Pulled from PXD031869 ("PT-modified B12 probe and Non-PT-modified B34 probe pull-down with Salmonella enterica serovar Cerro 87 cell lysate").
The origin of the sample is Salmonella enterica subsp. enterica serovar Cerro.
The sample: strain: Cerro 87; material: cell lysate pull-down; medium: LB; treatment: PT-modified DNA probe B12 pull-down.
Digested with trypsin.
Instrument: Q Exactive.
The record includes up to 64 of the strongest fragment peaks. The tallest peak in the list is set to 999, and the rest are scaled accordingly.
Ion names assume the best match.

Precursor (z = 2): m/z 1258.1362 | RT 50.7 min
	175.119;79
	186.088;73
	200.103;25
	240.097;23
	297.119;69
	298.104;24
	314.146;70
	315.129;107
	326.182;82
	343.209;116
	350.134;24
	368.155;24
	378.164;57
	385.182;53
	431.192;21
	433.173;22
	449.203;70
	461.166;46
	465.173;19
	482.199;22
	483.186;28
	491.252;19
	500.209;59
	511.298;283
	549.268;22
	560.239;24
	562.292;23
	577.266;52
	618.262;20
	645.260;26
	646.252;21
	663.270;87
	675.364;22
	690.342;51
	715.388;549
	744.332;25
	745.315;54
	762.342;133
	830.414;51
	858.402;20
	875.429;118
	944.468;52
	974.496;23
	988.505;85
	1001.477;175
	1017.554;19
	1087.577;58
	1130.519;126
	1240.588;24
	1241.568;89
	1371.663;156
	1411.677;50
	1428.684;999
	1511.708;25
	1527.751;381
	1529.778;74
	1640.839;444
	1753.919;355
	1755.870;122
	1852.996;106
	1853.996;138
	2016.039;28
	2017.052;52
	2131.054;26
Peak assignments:
175.119: y1
343.209: y3
511.298: y5
715.388: y7
830.414: y8
1001.477: y10
1130.519: y11
1371.663: y13
1428.684: y14
1527.751: y15
1640.839: y16
1753.919: y17
1852.996: y18
2016.039: y19
186.088: b2
314.146: b3
385.182: b4
500.209: b5
663.270: b6
762.342: b7
875.429: b8
988.505: b9
1087.577: b10
326.182: y3-NH3
297.119: b3-NH3
368.155: b4-NH3
482.199: b5-H2O
483.186: b5-NH3
645.260: b6-H2O
646.252: b6-NH3
744.332: b7-H2O
745.315: b7-NH3
858.402: b8-NH3
200.103: int(QA)
315.129: int(QAD)
350.134: int(ADY)
378.164: int(DYV)
449.203: int(ADYV)
491.252: int(DYVI)
1853.996: y18 iso1
2017.052: y19 iso1
Peptide matches:
- GQQADYVILVGLQEGNDGFPAPAR: 99%
Modifications: none | Chemical formula: C111H171N31O36 | Share of listed intensity explained: 86% | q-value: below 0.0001 | Order not shown by the fragments: G1-Q2, L12-Q13, G15-N16, G18-F19, P20-A21, P22-A23